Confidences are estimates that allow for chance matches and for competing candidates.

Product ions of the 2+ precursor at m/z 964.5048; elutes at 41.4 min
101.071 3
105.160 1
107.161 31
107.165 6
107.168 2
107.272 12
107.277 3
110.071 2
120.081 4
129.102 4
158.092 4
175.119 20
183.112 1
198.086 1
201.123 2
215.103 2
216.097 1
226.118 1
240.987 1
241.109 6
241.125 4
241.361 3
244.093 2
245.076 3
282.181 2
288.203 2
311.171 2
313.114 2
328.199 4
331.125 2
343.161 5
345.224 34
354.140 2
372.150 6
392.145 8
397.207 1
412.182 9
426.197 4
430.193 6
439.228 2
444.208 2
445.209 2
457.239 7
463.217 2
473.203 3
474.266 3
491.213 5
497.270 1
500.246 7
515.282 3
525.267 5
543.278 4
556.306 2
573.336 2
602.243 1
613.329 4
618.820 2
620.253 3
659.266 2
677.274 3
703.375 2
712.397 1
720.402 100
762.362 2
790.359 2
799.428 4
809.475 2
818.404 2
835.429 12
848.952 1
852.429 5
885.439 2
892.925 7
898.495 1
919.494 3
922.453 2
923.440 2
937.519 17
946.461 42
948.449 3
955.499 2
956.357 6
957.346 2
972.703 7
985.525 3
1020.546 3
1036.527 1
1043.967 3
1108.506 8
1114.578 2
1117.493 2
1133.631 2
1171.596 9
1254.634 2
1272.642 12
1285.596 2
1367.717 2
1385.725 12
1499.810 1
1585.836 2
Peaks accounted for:
* 1272.642 = y12
* 1385.725 = y13
* 1171.596 = y11
* 412.182 = b4-H2O
* 500.246 = y4
* 430.193 = b4
* 372.150 = y3
* 525.267 = b5-H2O
* 343.161 = b3
* 613.329 = y5
* 799.428 = y7
* 543.278 = b5
* 101.071 = immonium Q
* 985.525 = y9
* 515.282 = a5
* 354.140 = y3-H2O
* 1367.717 = y13-H2O
* 1254.634 = y12-H2O
* 1585.836 = y15
* 110.071 = immonium H
* 215.103 = b2
* 955.499 = parent-H2O^2
* 1114.578 = y10
* 898.495 = y8
* 712.397 = y6
Proposed sequence: VDQSILTGESVSVIKHTD
Estimated probability: 99%
Other candidates: n/a
Modified residues: none; Formula: C82H138N22O31; Monoisotopic mass: 1926.9898 Da; Error: +2.7 ppm; Intensity explained: 19%; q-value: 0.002; From protein: Sarcoplasmic/endoplasmic reticulum calcium ATPase 2 (ATP2A2, P16615); Position in protein: 175-192; Protein's organism: Homo sapiens; Neutral mass: 1926.995 Da; Residues whose order the peaks leave open: V1-D2, H16-D18

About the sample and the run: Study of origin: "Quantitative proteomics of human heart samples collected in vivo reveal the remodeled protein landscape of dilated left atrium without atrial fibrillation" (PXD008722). The specimen is from Homo sapiens. Experimental condition: material: right atrium biopsy; clinical group: mitral valve regurgitation; fraction: 2. Enzymatic digestion was performed using trypsin. Note that the data were acquired on Q Exactive with HCD fragmentation.